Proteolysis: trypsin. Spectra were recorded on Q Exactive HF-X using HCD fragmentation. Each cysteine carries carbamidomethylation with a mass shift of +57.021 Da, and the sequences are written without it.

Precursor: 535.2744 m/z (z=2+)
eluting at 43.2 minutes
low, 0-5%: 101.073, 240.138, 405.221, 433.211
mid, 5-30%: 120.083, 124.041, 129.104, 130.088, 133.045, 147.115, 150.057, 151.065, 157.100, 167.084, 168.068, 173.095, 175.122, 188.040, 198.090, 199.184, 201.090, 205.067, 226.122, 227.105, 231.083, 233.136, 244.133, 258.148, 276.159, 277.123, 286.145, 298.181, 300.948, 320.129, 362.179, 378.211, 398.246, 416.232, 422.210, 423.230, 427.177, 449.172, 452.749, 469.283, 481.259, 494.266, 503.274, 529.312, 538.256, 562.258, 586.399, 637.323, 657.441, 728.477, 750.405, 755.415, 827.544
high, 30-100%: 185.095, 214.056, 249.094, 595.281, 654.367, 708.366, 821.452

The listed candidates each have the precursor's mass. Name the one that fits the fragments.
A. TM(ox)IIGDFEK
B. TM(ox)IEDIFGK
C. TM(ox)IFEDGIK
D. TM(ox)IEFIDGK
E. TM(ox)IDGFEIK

A.

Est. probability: 99%
Ions assigned: immonium F 120.08 | y1-H2O 129.10 | y1-NH3 130.09 | y1 147.12 | b2-CH4SO 185.10 | b2-H2O 231.08 | b2 249.09 | y2-H2O 258.15 | y2 276.16 | FE internal 277.12 | IGD internal 286.15 | b3-CH4SO 298.18 | GDF internal 320.13 | b3 362.18 | y3-H2O 405.22 | y3 423.23 | IGDF internal 433.21 | GDFE internal 449.17 | precursor-CH4SO^2+ 503.27 | y4 538.26 | y5 595.28 | y6 708.37 | y7 821.45
Likely interfering peptide: GSVVAAGAVVIK, charge 2, m/z 535.84; its peaks: b3 244.13 | y6 586.40 | y7 657.44 | y8 728.48 | y9 827.54